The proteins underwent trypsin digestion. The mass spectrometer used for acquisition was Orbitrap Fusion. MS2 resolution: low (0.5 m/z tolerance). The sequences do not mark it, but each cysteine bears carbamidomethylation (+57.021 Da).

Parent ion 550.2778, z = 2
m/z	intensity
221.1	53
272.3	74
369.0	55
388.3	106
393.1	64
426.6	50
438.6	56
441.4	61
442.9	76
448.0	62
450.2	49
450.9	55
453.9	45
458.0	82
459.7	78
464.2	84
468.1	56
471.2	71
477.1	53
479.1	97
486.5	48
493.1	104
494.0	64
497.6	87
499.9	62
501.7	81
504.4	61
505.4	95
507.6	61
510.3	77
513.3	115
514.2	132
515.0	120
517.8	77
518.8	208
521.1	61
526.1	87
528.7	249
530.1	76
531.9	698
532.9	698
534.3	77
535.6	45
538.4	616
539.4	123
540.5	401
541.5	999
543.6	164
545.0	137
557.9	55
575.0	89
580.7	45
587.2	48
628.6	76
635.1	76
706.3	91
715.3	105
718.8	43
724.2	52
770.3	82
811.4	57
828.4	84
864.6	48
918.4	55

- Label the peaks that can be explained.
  {"272.3": "y_2", "513.3": "y_4", "770.3": "y_6", "458.0": "b_4", "587.2": "b_5", "715.3": "b_6", "828.4": "b_7", "811.4": "b_7-NH3", "541.5": "prec-H2O++"}

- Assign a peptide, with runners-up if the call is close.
  NSQQEQLPR, very strong, 98%